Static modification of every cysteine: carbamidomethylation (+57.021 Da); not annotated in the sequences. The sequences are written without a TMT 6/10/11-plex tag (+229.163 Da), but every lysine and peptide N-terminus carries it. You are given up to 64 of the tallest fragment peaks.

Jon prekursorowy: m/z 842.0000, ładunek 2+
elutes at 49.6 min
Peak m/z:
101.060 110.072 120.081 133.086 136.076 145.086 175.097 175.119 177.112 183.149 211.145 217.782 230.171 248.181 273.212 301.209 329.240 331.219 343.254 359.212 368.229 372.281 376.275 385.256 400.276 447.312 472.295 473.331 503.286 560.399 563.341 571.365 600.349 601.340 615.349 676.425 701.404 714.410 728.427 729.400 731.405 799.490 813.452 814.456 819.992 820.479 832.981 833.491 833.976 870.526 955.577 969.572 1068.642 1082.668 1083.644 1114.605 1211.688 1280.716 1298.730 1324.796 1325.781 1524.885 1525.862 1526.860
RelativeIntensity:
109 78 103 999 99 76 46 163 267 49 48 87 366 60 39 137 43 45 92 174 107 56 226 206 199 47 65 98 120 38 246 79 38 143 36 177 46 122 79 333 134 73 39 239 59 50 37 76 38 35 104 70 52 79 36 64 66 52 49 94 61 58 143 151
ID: ELELQILTEPIR
Match probability: 0.99
Calculated monoisotopic mass: 1681.9817 Da; Precursor error: +2.2 ppm; Species: Rattus norvegicus; Measured neutral mass: 1681.985 Da; Residues the ladder does not order: Q5-I6, T8-E9, P10-I11
Fragment annotation:
175.119 → y1
230.171 → tag ion
331.219 → a1
359.212 → b1
368.229 → y3-NH3
385.256 → y3
472.295 → b2
601.340 → b3
615.349 → y5
714.410 → b4
728.427 → y6
832.981 → precursor-H2O 2+
833.491 → precursor-NH3 2+
955.577 → b6
969.572 → y8
1068.642 → b7
1082.668 → y9
1211.688 → y10
1280.716 → b9-H2O
1298.730 → b9
1324.796 → y11

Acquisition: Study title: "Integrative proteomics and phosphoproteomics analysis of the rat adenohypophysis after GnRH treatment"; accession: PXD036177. The sample is from Rattus norvegicus. Conditions of this sample: material: adenohypophysis; multiplexed conditions: negative control and GnRH (gonadorelin) treated. The proteins had been digested by trypsin. The mass spectrometer used was Q Exactive HF, with HCD as the fragmentation method.